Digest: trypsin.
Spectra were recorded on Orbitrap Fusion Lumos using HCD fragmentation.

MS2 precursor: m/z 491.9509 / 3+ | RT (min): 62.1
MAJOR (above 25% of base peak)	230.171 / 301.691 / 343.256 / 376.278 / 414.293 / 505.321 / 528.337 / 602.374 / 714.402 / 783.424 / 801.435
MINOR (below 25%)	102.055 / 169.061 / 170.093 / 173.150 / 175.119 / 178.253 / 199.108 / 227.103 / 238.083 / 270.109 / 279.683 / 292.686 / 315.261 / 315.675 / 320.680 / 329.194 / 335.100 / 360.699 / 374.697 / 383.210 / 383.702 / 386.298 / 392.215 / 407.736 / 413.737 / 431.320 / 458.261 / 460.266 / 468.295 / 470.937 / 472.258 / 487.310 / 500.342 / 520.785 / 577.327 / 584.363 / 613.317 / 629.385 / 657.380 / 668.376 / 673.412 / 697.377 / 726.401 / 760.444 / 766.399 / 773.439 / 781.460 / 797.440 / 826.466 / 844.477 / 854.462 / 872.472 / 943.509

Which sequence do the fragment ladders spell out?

From precursor m/z 491.9509 and charge 3+, the neutral mass comes to 1472.831 Da.

y series, C-terminal residue first, counted from water plus a proton (19.018):
y1 376.278: +357.260 = K(+229.16)
y2 505.321: +129.043 = E
y3 602.374: +97.053 = P
y4 673.412: +71.038 = A
y5 760.444: +87.032 = S
Gap from the last y ion to MH+: 713.39 = a gap (residues unknown)

b series, N-terminal residue first, counted from a proton (1.007):
b1 343.256: +342.249 = L/I with the terminal +229.16
b2 414.293: +71.037 = A
b3 528.337: +114.044 = N
b4 657.380: +129.043 = E
b5 714.402: +57.022 = G
b6 801.435: +87.033 = S
b7 872.472: +71.037 = A
Whole peptide (MH+, less water) minus the last b ion: 583.36 = a gap (residues unknown)

Assigned peptide (+229.16)-IANEGSAPEK(+229.16), theoretical mass 1472.824 Da. The masses do not tell L from I, so that choice is not read from the ladders.

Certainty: almost certain, 99%
Ions assigned: E immonium 102.06, int(PE-CO) 199.11, int(PE) 227.10, intact tag 230.17, y3-H2O^2 292.69, y3^2 301.69, a1 315.26, b1 343.26, y1 376.28, a2 386.30, b2 414.29, y2-H2O 487.31, a3 500.34, y2 505.32, b3 528.34, y3-H2O 584.36, y3 602.37, a4 629.39, b4 657.38, y4 673.41, b5-NH3 697.38, b5 714.40, y5 760.44, a6 773.44, b6-H2O 783.42, b6 801.44, a7 844.48, b7-H2O 854.46, b7 872.47